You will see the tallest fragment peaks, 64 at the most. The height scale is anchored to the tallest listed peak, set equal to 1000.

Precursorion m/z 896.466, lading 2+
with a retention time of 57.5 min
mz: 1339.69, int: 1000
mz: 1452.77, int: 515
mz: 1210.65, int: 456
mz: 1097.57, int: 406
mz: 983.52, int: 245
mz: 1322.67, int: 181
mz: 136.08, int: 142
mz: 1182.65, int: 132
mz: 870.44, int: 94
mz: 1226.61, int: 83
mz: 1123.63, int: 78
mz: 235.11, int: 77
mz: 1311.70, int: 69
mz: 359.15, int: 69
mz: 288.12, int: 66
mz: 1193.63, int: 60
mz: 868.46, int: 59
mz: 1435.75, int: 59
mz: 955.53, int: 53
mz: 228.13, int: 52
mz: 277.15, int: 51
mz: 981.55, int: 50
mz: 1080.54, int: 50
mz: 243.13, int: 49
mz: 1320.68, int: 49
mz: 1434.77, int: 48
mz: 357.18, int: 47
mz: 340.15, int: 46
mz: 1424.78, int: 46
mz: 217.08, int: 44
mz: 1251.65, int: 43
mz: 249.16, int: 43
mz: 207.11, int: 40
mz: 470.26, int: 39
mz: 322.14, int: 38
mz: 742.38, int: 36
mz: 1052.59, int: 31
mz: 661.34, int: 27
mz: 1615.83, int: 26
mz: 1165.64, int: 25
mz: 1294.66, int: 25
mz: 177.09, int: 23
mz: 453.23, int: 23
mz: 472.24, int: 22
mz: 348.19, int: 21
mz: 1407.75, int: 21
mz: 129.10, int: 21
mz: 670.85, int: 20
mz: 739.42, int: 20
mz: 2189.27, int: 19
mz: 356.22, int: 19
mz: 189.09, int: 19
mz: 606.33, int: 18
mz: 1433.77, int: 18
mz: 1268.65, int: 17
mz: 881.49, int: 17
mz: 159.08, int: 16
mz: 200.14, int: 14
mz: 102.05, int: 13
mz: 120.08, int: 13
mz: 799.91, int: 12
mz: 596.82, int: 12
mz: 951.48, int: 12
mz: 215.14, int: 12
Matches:
1) SEAAINRQINLELYAS, 99%
PTMs: none; Bond coverage: 12 of 15
Interpreted peaks: 102.05 imm. E, 136.08 imm. Y, 159.08 y2-H2O, 177.09 y2, 189.09 a2, 200.14 internal IN-CO, 207.11 internal YA-CO, 215.14 internal LE-CO, 217.08 b2, 228.13 internal IN, 235.11 internal YA, 243.13 internal LE, 249.16 internal LY-CO, 277.15 internal LY, 288.12 b3, 322.14 y3-H2O, 340.15 y3, 348.19 internal LYA, 356.22 internal LEL, 357.18 internal NLE, 359.15 b4, 453.23 y4, 470.26 internal INLE, 472.24 b5, 596.82 b11-H2O²⁺, 661.34 b12-H2O²⁺, 742.38 b7, 799.91 b14-NH3²⁺, 870.44 b8, 955.53 a9, 983.52 b9, 1080.54 b10-NH3, 1097.57 b10, 1182.65 a11, 1193.63 b11-NH3, 1210.65 b11, 1311.70 a12, 1320.68 y11, 1322.67 b12-NH3, 1339.69 b12, 1424.78 a13, 1433.77 y12, 1434.77 b13-H2O, 1435.75 b13-NH3, 1452.77 b13, 1615.83 b14

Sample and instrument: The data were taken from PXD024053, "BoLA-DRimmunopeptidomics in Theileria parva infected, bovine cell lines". Species sampled: Bos taurus. Immunopeptidomics of Theileria parva-infected bovine lymphocyte cell lines with defined BoLA genotypes, to identify parasite peptides presented by BoLA-I and BoLA-DR as candidate T-cell antigens. These runs hold BoLA-DR (ILA-21) eluted peptides from individual cell lines, split into pooled odd and even HPLC fractions. Sample preparation did not include digestion with a protease.